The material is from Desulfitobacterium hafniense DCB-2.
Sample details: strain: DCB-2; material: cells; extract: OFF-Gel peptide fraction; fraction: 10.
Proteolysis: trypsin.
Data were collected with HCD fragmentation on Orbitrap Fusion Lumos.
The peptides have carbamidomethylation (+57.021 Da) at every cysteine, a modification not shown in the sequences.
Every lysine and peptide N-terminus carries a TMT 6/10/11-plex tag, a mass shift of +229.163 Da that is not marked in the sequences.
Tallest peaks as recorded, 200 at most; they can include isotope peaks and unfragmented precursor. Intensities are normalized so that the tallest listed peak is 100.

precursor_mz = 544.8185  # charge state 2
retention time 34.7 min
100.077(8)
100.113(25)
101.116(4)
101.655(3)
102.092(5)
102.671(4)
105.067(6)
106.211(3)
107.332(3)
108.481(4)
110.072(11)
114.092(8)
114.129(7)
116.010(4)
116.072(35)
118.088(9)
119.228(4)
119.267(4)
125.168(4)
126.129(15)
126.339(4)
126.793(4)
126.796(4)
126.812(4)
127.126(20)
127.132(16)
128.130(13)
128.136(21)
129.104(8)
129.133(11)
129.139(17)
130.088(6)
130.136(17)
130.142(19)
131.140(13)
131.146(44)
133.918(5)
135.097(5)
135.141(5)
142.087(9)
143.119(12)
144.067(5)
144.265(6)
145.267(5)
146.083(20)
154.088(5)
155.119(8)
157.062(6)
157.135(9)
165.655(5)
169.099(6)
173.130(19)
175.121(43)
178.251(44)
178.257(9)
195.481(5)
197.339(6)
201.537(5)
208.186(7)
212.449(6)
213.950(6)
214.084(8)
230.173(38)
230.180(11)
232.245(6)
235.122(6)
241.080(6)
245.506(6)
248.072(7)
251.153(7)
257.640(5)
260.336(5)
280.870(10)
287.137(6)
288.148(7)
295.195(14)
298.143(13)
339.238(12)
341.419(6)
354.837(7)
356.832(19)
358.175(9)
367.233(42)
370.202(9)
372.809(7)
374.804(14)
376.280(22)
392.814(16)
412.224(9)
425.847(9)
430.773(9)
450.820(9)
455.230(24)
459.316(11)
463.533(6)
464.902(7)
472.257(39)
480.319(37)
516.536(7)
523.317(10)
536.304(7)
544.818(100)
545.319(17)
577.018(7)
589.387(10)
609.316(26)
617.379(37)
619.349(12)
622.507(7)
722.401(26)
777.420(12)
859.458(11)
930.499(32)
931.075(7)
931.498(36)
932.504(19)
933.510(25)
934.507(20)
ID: HLHPAER
Probability: 0.85
Close rivals: none of these (0.15)
Modified residues: only the fixed ones | Mass error: +12.4 ppm | Explained intensity: 45% | Bond coverage: 4 of 6 | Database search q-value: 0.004 | Protein match: Tetraprenyl-beta-curcumene synthase (Dhaf_3343, B8G2L1) | Protein positions: 176-182 | Species: Desulfitobacterium hafniense | Observed mass: 1087.622 Da
Peak assignments: imm. H at 110.072, tag reporter at 126.129, tag reporter at 127.126, tag reporter at 127.132, tag reporter at 128.130, tag reporter at 128.136, tag reporter at 129.133, tag reporter at 129.139, tag reporter at 130.136, tag reporter at 130.142, tag reporter at 131.140, tag reporter at 131.146, y1 at 175.121, tag ion at 230.173, y2-NH3 at 287.137, int PAE at 298.143, a1 at 339.238, y3-NH3 at 358.175, b1 at 367.233, y4-NH3 at 455.230, y4 at 472.257, b2 at 480.319, p-NH3++ at 536.304, p++ at 544.818, p++ iso1 at 545.319, a3 at 589.387, y5 at 609.316, b3 at 617.379, y6 at 722.401